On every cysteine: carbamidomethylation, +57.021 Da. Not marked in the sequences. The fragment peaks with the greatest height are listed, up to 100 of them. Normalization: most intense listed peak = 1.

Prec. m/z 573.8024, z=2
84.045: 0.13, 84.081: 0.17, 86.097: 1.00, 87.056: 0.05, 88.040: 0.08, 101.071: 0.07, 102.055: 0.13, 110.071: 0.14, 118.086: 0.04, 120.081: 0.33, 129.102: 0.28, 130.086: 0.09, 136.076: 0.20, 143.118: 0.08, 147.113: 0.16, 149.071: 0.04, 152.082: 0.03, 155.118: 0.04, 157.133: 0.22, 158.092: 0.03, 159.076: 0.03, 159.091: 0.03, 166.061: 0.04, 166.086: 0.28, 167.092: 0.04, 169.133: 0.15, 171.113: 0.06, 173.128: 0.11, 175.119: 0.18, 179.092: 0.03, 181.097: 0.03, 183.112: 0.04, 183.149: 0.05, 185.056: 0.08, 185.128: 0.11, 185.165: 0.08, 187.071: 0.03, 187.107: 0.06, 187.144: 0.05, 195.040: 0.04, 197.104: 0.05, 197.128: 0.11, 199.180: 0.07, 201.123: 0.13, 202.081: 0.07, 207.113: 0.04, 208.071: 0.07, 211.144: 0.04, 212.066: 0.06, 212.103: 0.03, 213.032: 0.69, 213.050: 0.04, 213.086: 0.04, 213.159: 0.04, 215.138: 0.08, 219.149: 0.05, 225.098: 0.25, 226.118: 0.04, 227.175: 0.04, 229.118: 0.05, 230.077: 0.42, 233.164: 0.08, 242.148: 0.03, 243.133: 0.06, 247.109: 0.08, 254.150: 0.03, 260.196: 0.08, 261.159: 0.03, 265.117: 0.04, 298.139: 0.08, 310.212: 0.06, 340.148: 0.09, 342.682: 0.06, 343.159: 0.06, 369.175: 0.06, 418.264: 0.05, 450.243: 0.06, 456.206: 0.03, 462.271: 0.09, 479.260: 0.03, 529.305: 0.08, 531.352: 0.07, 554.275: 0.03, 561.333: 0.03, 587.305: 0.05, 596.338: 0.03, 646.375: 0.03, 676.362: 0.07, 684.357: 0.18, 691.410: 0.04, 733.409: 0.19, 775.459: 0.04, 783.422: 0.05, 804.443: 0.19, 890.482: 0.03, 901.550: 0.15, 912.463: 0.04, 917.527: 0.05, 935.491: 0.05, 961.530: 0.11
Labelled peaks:
m/z 147.11: y1 +K
m/z 260.20: y2 +L
m/z 418.26: y4 +GT
m/z 531.35: y5 +L
m/z 646.38: y6 +D
m/z 733.41: y7 +S
m/z 804.44: y8 +A
m/z 917.53: y9 +L
m/z 230.08: b2 +DN
m/z 343.16: b3 +L
m/z 129.10: y1-H2O
m/z 130.09: y1-NH3
m/z 212.07: b2-H2O
m/z 213.05: b2-NH3
m/z 88.04: a1
m/z 202.08: a2
m/z 84.08: immonium K-NH3
m/z 86.10: immonium L/I
m/z 87.06: immonium N
Top candidate: DNLASDLGTLK
ID confidence: very strong
Runners-up: none
Modified residues: none
Mass error: -2.2 ppm
Cleavages seen: 8 of 10
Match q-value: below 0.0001
Measured neutral mass: 1145.590 Da
Stretches of unproven order: D1-N2, G8-T9

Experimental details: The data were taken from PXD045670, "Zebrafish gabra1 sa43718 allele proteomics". The material is from Danio rerio. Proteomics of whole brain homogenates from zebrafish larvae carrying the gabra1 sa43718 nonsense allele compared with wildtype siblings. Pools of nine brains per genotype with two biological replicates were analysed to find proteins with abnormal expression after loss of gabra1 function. Experimental condition: material: whole brain homogenate. The proteins were cleaved with trypsin. MS used: Q Exactive.